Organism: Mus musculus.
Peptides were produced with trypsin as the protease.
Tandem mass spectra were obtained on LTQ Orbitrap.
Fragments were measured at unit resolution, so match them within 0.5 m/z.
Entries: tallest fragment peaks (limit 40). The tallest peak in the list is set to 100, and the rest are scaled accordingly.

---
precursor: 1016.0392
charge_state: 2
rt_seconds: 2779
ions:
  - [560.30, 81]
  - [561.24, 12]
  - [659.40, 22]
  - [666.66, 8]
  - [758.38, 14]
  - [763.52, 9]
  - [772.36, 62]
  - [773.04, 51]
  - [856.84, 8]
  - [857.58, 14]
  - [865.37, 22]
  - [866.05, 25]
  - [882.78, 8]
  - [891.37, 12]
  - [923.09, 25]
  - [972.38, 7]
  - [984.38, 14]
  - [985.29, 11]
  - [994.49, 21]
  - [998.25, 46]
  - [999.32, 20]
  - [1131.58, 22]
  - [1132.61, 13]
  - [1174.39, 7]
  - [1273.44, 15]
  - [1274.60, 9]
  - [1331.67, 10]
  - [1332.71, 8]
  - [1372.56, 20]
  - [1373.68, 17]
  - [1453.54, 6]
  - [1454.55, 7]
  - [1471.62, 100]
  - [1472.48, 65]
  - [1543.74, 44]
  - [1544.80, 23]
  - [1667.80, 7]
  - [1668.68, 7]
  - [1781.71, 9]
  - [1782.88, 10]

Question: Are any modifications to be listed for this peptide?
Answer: Yes, it carries a heavy SILAC label on K19.

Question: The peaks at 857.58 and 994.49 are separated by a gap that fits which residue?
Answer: Delta = 136.91; match: histidine (H) (residue mass 137.06).

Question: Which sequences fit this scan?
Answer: {"GEDSVPDTVHHVVVPVNPK(+6.02)": "very high, 99%"}

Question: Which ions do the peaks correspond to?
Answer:
560.30: y5+
561.24: y5+ M+1
659.40: y6+
666.66: y12++
758.38: y7+
763.52: y14-H2O++
772.36: y14++
857.58: y8+
865.37: y16++
891.37: b17++
923.09: y17++
994.49: y9+
1131.58: y10+
1132.61: y10+ M+1
1174.39: b11+
1273.44: b12+
1274.60: b12+ M+1
1331.67: y12+
1332.71: y12+ M+1
1372.56: b13+
1373.68: b13+ M+1
1453.54: b14-H2O+
1454.55: b14-NH3+
1471.62: b14+
1472.48: b14+ M+1
1543.74: y14+
1544.80: y14+ M+1
1667.80: b16+
1668.68: b16+ M+1
1781.71: b17+
1782.88: b17+ M+1

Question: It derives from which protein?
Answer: ATP-dependent RNA helicase DDX1 (Ddx1, Q91VR5), residues 433 to 451.

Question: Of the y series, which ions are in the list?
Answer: y5, y6, y7, y8, y9, y10, y12, y14, y16 and y17.

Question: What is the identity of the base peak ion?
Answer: m/z 1471.62 is labelled b14+, which refers to the first 14 residues (GEDSVPDTVHHVVV), charge 1+.